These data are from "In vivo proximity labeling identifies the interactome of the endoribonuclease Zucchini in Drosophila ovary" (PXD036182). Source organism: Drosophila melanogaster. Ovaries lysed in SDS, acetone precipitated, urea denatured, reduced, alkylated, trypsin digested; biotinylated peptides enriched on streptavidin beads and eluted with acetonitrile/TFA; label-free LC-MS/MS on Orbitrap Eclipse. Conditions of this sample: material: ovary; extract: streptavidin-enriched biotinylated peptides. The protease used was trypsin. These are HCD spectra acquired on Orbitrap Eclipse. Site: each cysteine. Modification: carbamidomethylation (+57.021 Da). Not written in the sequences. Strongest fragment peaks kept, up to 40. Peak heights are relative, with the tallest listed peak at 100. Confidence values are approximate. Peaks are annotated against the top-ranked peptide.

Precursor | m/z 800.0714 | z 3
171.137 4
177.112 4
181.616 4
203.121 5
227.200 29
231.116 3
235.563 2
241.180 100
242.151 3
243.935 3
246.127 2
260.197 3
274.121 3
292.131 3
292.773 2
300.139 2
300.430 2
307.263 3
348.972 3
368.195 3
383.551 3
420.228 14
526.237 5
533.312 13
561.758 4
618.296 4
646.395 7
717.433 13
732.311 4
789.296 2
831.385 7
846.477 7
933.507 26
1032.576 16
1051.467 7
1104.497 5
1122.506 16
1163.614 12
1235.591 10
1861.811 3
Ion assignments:
- int(MV-CO), 203.121
- int(MV), 231.116
- int(GAI), 242.151
- int(LC-CO), 246.127
- y2, 260.197
- int(LC), 274.121
- int(YGA), 292.131
- b4-H2O, 368.195
- y3, 420.228
- y4, 533.312
- y5, 646.395
- y6, 717.433
- b6, 732.311
- b7, 831.385
- y7, 846.477
- y8, 933.507
- y9, 1032.576
- b9, 1051.467
- b10-H2O, 1104.497
- b10, 1122.506
- y10, 1163.614
- b11, 1235.591
Putative IDs: {"VGTQCWVYGAIMVSEAILCIK": "99%"}
Mass error: +1.2 ppm
Intensity explained: 51%
Neutral mass: 2397.192 Da